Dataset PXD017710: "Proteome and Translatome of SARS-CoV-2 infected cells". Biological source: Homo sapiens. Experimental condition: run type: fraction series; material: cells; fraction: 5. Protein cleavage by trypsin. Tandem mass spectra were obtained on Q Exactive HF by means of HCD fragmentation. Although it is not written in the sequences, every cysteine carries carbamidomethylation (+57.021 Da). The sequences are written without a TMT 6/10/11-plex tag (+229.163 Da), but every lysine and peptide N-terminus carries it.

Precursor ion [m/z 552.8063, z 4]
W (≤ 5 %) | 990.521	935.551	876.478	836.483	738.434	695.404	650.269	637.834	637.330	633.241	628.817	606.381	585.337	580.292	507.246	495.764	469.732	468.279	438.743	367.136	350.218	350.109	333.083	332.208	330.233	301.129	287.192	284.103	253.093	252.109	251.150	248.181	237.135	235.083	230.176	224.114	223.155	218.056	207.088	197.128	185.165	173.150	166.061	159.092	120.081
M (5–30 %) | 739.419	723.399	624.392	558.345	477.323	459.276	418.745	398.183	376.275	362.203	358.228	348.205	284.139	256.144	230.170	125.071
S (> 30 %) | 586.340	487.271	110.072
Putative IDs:
- GAEVHLVPWNHDFTK (99%)
Chemical formula: C97[13C]8H156N24[15N]2O26 | Monoisotopic mass: 2207.1893 Da | Precursor mass error: +3.1 ppm | Bond coverage: 13 of 14 | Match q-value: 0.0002 | Source protein: Carbamoyl-phosphate synthase [ammonia], mitochondrial (CPS1, P31327) | Location: 239-253 | Organism: Homo sapiens
Annotation: 376.275: y1+ | 477.323: y2+ | 624.392: y3+ | 739.419: y4+ | 876.478: y5+ | 438.743: y5++ | 990.521: y6+ | 495.764: y6++ | 637.330: y8++ | 287.192: b1+ | 358.228: b2+ | 487.271: b3+ | 586.340: b4+ | 723.399: b5+ | 362.203: b5++ | 836.483: b6+ | 418.745: b6++ | 935.551: b7+ | 468.279: b7++ | 606.381: y3-H2O+ | 580.292: y7-NH3++ | 628.817: y8-NH3++ | 330.233: a2+ | 459.276: a3+ | 558.345: a4+ | 695.404: a5+ | 197.128: internal-VP | 223.155: internal-HL-CO | 224.114: internal-NH-CO | 237.135: internal-VH | 251.150: internal-HL | 252.109: internal-NH | 253.093: internal-HD | 256.144: internal-PW-CO | 284.139: internal-PW | 301.129: internal-WN | 350.218: internal-VHL | 367.136: internal-NHD | 398.183: internal-PWN | 650.269: internal-PWNHD | 110.072: H immonium | 120.081: F immonium | 159.092: W immonium | 230.170: intact tag | 637.834: y8++ isotope